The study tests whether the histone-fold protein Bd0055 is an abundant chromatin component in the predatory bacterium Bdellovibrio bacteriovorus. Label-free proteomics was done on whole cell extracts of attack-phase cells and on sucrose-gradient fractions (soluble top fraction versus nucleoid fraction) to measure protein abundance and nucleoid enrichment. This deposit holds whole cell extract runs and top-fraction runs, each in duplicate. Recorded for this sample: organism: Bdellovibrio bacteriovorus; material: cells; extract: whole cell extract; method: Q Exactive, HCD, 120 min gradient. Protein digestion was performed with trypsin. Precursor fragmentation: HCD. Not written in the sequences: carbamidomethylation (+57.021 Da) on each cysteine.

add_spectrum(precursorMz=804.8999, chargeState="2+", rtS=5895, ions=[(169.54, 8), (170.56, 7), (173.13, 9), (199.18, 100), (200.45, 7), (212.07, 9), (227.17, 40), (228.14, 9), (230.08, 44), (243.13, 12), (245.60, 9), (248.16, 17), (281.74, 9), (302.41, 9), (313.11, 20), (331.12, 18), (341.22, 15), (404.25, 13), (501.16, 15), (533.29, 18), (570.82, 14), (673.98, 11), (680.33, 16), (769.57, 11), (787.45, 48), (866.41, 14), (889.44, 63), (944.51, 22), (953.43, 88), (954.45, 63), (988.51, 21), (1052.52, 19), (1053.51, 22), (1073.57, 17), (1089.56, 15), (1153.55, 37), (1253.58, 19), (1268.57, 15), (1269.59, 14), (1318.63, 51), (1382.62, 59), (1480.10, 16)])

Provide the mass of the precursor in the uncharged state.
Evaluating 2 × (m/z − 1.00728) gives 1607.785 Da.

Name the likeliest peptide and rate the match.
LINDTVSWM(+15.99)EGVTK [confident]

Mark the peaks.
a2	199.18
b2	227.17
int. IN	228.14
int. ND	230.08
y2	248.16
int. NDT-18	313.11
int. NDT	331.12
b3	341.22
y4	404.25
y5	533.29
y6	680.33
y7	866.41
y8-64	889.44
y8	953.43
y9	1052.52
y10-64	1089.56
y10	1153.55
y11	1268.57
y12-64	1318.63
y12	1382.62

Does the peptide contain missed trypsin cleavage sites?
No.